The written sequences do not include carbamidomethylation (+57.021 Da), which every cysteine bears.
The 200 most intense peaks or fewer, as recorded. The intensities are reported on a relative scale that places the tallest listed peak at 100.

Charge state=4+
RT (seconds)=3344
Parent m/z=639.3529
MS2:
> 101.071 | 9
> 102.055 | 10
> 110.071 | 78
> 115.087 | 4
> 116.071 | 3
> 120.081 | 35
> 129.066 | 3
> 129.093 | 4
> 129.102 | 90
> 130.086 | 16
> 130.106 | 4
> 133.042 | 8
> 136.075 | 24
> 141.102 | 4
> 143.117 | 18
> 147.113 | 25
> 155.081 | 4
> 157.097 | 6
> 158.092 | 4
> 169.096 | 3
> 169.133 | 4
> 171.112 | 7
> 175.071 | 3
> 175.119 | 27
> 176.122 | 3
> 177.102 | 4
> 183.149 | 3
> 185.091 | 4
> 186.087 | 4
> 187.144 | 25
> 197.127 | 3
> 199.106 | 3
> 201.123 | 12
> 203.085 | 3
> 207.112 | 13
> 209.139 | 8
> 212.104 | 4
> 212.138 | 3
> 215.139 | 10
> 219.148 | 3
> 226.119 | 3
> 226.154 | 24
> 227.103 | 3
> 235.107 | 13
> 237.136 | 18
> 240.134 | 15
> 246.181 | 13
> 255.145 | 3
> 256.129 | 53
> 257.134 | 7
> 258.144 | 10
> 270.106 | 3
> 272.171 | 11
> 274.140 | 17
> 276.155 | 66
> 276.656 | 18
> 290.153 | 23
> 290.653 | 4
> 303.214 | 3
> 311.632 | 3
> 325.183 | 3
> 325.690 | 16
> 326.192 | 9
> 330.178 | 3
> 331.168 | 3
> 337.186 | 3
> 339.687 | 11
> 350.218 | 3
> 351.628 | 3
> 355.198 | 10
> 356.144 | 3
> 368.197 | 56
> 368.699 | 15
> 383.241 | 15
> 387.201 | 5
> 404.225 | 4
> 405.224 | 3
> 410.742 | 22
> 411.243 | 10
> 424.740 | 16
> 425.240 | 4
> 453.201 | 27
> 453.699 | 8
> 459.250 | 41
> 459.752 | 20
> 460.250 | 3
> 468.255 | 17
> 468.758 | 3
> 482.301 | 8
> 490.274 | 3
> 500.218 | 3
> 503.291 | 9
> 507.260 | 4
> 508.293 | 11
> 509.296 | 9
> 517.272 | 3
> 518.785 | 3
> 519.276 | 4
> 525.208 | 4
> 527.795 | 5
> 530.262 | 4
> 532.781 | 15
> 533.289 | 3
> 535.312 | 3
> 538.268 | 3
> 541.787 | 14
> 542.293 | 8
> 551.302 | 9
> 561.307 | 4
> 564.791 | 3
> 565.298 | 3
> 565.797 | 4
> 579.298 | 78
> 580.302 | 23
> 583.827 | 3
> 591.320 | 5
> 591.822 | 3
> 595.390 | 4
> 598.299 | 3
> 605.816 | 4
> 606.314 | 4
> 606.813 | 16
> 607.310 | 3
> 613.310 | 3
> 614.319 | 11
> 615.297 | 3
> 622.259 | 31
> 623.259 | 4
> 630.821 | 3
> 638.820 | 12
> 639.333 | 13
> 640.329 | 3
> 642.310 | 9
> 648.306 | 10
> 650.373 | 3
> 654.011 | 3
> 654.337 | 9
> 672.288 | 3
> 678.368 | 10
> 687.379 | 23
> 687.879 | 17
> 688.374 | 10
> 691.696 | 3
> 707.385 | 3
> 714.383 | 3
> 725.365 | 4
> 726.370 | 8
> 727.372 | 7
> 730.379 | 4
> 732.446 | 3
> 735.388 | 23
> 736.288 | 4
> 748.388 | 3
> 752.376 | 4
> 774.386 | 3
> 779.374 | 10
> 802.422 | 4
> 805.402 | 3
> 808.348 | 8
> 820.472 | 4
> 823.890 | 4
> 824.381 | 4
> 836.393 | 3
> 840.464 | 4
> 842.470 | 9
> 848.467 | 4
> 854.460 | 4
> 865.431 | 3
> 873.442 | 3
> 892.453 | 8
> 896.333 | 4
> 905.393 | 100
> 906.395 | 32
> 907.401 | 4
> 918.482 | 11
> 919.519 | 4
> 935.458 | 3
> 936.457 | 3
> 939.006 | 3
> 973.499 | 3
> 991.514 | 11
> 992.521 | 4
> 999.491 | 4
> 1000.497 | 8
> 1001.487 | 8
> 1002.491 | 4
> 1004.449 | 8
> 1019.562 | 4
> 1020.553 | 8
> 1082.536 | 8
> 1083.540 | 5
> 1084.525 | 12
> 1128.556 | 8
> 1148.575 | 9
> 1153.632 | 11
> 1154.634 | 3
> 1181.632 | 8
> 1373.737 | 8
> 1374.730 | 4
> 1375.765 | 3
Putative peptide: LRN(deam)GHVGISFVPKETGEHLVHVK
Estimated confidence: 99%
Alternatives: none found
Mods: deamidation on N3
Monoisotopic mass: 2553.3816 Da
Error: +0.4 ppm
From protein: Filamin-A (FLNA, P21333)
Species: Homo sapiens
Precursor neutral mass: 2553.382 Da
Fragment annotation: 102.055 -> imm E, 110.071 -> imm H, 120.081 -> imm F, 129.102 -> y1-H2O, 130.086 -> y1-NH3, 130.106 -> y1-H2O isotope, 147.113 -> y1, 240.134 -> internal-GIS-H2O, 246.181 -> y2, 258.144 -> internal-GIS, 290.153 -> b5 2+, 290.653 -> b5 2+ isotope, 337.186 -> internal-PKE-H2O, 339.687 -> b6 2+, 350.218 -> internal-HLV, 355.198 -> internal-PKE, 368.197 -> b7 2+, 368.699 -> b7 2+ isotope, 383.241 -> y3, 424.740 -> b8 2+, 425.240 -> b8 2+ isotope, 459.250 -> b9-H2O 2+, 459.752 -> b9-H2O 2+ isotope, 460.250 -> b9-H2O 2+ 2nd isotope, 468.255 -> b9 2+, 468.758 -> b9 2+ isotope, 482.301 -> y4, 532.781 -> b10-H2O 2+, 541.787 -> b10 2+, 542.293 -> b10 2+ isotope, 551.302 -> a5, 565.797 -> y10-H2O 2+, 579.298 -> b5, 580.302 -> b5 isotope, 591.320 -> b11 2+, 591.822 -> b11 2+ isotope, 595.390 -> y5, 642.310 -> internal-PKETGE, 650.373 -> a6, 654.011 -> b18 3+, 678.368 -> b6, 687.379 -> y12 2+, 687.879 -> y12 2+ isotope, 688.374 -> y12 2+ 2nd isotope, 691.696 -> b19 3+, 732.446 -> y6, 735.388 -> b7, 820.472 -> a8, 848.467 -> b8, 918.482 -> b9-NH3, 939.006 -> y17 2+, 1019.562 -> y9, 1181.632 -> b11, 1373.737 -> y12, 1374.730 -> y12 isotope

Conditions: The sample originates from Homo sapiens. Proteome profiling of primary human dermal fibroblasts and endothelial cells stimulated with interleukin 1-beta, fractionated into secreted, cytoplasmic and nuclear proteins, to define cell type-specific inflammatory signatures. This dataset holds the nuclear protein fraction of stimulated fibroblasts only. Recorded for this sample: material: fibroblast cells; treatment: interleukin 1-beta; extract: nuclear protein fraction; method: data-dependent LC-MS/MS, Q Exactive, label-free. The proteins were cleaved with trypsin. These are HCD spectra.